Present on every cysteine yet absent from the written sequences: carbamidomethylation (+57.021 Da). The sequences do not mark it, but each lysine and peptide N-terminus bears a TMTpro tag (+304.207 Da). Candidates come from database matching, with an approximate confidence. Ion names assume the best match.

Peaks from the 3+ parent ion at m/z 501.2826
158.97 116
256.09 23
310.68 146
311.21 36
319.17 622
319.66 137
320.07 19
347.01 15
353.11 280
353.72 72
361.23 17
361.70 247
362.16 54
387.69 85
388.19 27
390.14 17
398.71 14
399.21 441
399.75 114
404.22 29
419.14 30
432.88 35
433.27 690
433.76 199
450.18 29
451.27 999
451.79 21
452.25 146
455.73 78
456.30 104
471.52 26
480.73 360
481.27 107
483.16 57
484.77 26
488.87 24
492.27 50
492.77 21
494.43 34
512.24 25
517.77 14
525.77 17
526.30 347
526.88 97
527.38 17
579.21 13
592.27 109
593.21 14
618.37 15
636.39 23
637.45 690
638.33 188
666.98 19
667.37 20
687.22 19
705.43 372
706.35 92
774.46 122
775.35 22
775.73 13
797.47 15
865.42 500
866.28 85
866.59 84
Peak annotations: {"451.27": "y1", "637.45": "y2", "319.17": "y2++", "399.21": "y3++", "455.73": "y4++", "592.27": "b3", "705.43": "b4", "353.11": "b4++", "865.42": "b5", "526.30": "b6++", "433.27": "b5++ or y1-H2O", "158.97": "W immonium", "593.21": "b3 iso1", "638.33": "y2 iso1", "706.35": "b4 iso1", "866.28": "b5 iso1"}
Interpretation: TGELCWK
Certainty: 98%
PTMs: only the fixed ones
Explained intensity: 66%
Bond coverage: 4 of 6
Residues the ladder does not order: T1-E3

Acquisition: Derived from Streptomyces formicae. Conditions of this sample: material: whole-cell biomass; medium: SFM agar; time: 5 days growth. Enzyme: trypsin. Mass spectrometer: Orbitrap Eclipse. Fragmentation method: CID. Fragment masses are of low resolution, good to about 0.5 m/z.